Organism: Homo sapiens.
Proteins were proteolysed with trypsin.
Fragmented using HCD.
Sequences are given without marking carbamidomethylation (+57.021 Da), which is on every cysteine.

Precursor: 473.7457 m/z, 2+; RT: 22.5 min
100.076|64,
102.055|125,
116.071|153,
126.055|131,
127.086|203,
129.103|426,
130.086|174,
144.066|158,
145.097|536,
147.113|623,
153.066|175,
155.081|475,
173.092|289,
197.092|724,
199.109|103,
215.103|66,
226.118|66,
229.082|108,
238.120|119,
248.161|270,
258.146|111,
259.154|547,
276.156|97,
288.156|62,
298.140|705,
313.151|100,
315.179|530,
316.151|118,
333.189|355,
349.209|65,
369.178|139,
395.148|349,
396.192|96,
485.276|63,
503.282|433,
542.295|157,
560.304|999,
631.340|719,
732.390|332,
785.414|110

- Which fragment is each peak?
  y6 (560.304); b2-18 (197.092); y7 (631.340); b3-18 (298.140); y1 (147.113); internal AT-28 (145.097); internal GP (155.081); y5 (503.282); y1-18 (129.103); y8 (732.390); internal AT (173.092); y2 (248.161); internal GP-28 (127.086); y1-17 (130.086); b1 (144.066); y6-18 (542.295); a1 (116.071); b4-18 (369.178); b3 (316.151); y9-18 (785.414); internal GPGT (313.151); internal AGP (226.118); b2 (215.103); y3 (349.209); y5-18 (485.276); a3 (288.156)

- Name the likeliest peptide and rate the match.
  [Acetyl]-TATAGPGTTK [99%]